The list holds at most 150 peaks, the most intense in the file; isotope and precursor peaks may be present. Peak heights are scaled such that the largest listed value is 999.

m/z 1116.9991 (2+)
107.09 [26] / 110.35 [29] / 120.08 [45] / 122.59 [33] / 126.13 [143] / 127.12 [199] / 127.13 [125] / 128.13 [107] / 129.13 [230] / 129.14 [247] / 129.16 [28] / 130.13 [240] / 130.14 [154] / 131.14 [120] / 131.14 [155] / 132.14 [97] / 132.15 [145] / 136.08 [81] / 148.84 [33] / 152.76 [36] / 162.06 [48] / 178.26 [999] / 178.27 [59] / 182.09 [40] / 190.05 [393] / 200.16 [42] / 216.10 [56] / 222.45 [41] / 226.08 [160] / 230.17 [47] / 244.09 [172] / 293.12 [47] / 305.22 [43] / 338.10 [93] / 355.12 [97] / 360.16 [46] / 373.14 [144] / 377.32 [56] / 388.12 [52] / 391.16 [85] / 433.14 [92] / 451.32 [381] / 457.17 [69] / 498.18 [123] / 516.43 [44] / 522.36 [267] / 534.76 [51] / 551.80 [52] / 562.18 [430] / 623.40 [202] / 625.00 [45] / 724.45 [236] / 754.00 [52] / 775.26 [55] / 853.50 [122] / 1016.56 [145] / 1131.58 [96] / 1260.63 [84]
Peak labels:
562.18  b4
190.05  b1
451.32  y1
522.36  y2
129.14  tag reporter
130.13  tag reporter
724.45  y4
129.13  tag reporter
623.40  y3
127.12  tag reporter
244.09  int EN
226.08  int EN-H2O
131.14  tag reporter
130.14  tag reporter
132.15  tag reporter
1016.56  y6
373.14  int ENE
126.13  tag reporter
127.13  tag reporter
498.18  b4-CH4SO
853.50  y5
131.14  tag reporter
128.13  tag reporter
355.12  int ENE-H2O
132.14  tag reporter
1131.58  y7
433.14  b3
391.16  int NEF
1260.63  y8
136.08  immonium Y
216.10  int EN-CO
162.06  a1
293.12  int YE
120.08  immonium F
305.22  tag ion
Best candidate: (+42.01)-M(+15.99)ENEFTYEDYETTAK(+304.21)
Probability: 99%
Elemental formula: C91[13C]7H142N18[15N]2O37S
Theoretical neutral mass: 2231.9741 Da
Precursor mass error: +4.3 ppm
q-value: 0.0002

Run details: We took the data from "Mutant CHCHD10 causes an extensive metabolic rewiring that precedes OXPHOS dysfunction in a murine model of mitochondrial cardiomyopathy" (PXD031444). The sample was prepared from Mus musculus. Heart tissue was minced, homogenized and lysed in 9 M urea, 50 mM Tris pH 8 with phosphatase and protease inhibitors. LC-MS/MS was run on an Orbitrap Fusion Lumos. The sample: material: heart. Protease for the digest: trypsin. Instrument and fragmentation method: Orbitrap Fusion Lumos, HCD.